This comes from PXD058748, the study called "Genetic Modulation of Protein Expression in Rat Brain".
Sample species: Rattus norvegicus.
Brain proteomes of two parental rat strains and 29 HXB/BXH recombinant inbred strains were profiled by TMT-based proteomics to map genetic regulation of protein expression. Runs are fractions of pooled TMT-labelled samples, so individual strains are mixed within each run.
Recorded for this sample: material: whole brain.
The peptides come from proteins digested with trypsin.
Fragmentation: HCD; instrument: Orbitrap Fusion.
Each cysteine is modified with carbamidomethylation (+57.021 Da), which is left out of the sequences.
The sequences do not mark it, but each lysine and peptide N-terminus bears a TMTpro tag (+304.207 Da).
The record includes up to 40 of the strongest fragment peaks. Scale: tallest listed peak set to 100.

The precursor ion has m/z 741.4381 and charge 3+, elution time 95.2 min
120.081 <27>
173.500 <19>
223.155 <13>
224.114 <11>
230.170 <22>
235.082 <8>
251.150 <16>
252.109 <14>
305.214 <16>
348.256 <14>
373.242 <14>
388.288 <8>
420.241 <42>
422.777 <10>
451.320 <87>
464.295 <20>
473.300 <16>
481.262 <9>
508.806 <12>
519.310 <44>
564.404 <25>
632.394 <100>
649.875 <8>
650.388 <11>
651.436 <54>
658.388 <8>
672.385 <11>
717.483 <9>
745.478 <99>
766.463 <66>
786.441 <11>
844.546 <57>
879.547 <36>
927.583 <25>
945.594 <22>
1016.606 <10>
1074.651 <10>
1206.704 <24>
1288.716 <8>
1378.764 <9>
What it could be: {"DVLLVTFNHLDSIK": "99%"}
Calculated monoisotopic mass: 2221.2967 Da | Bonds covered: 12 of 13 | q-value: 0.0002 | Observed mass: 2221.292 Da
Identified fragments:
m/z 120.081: immonium F
m/z 223.155: internal HL-CO
m/z 224.114: internal NH-CO
m/z 251.150: internal HL
m/z 252.109: internal NH
m/z 305.214: cleaved tag
m/z 420.241: b1
m/z 451.320: y1
m/z 508.806: y6^2
m/z 519.310: b2
m/z 564.404: y2
m/z 632.394: b3
m/z 651.436: y3
m/z 672.385: b9^2
m/z 717.483: a4
m/z 745.478: b4
m/z 766.463: y4
m/z 786.441: b11^2
m/z 844.546: b5
m/z 879.547: y5
m/z 927.583: b6-H2O
m/z 945.594: b6
m/z 1016.606: y6
m/z 1074.651: b7-H2O
m/z 1206.704: b8
m/z 1378.764: y9